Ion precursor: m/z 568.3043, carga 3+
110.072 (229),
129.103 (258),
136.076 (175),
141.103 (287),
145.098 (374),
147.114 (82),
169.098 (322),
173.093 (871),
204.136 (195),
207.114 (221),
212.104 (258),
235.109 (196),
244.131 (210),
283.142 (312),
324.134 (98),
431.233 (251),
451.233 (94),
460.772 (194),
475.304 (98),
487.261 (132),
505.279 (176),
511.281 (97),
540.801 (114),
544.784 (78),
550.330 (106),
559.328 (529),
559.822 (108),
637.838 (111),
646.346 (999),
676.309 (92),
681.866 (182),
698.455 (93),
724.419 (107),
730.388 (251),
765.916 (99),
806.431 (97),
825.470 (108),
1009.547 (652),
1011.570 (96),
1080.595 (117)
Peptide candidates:
1. TAAPAPNAPSPVRPGDGK | 0.99
PTMs: none; Formula: C73H119N23O24; Monoisotopic mass: 1701.8798 Da; Error: +6.6 ppm; Intensity explained: 68%; Backbone bonds with an ion: 9 of 17; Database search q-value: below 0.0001; Precursor neutral mass: 1701.891 Da
Assignments: 129.103 [y1-H2O], 141.103 [AP-CO internal], 145.098 [a2], 147.114 [y1], 169.098 [AP internal], 173.093 [b2], 204.136 [y2], 212.104 [PN internal], 244.131 [b3], 283.142 [APN internal], 451.233 [PAPNA internal], 487.261 [y15 3+], 505.279 [y10 2+], 540.801 [y11 2+], 637.838 [y13-NH3 2+], 646.346 [y13 2+], 681.866 [y14 2+], 730.388 [y15 2+], 765.916 [y16 2+], 825.470 [y8], 1009.547 [y10], 1080.595 [y11]

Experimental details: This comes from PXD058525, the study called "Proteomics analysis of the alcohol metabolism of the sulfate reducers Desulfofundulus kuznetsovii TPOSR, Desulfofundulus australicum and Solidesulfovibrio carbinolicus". Digestion was done with trypsin. Acquisition details: instrument Orbitrap Exploris 480, fragmentation HCD.